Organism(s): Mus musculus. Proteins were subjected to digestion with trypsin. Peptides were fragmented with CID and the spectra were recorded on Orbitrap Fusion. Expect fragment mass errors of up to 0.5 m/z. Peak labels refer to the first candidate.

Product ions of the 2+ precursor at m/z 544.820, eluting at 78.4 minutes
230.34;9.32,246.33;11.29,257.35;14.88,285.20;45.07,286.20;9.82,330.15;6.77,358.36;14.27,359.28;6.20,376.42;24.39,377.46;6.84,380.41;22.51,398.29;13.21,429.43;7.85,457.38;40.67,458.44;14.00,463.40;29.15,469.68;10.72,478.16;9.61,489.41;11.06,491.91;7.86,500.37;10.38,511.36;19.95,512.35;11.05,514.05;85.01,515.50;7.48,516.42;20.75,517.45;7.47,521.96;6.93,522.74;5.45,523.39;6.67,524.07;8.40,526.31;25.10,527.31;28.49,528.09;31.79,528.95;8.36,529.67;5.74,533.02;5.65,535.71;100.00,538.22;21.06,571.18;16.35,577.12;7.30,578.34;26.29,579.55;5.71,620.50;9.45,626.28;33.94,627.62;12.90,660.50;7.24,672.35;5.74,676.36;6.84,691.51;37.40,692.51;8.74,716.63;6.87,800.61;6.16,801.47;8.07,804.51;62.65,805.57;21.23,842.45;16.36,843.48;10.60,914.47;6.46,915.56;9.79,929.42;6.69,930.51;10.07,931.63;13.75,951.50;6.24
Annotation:
  535.71 precursor-H2O²⁺
  804.51 y(5)
  285.20 b(2)
  691.51 y(4)
  626.28 b(5)
  463.40 y(2)
  578.34 y(3)
  376.42 y(1)
  805.57 y(5)+i
  511.36 b(4)
  358.36 y(1)-H2O
  398.29 b(3)
  692.51 y(4)+i
  377.46 y(1)+i
  951.50 y(6)
Best candidate: HFLLDSK[+229.1629] 0.99
Modified residues: a TMT 6/10/11-plex tag on K7
Intensity explained: 41%
Backbone bonds with an ion: 6 of 6
Protein match: Aminopeptidase N (Anpep, P97449)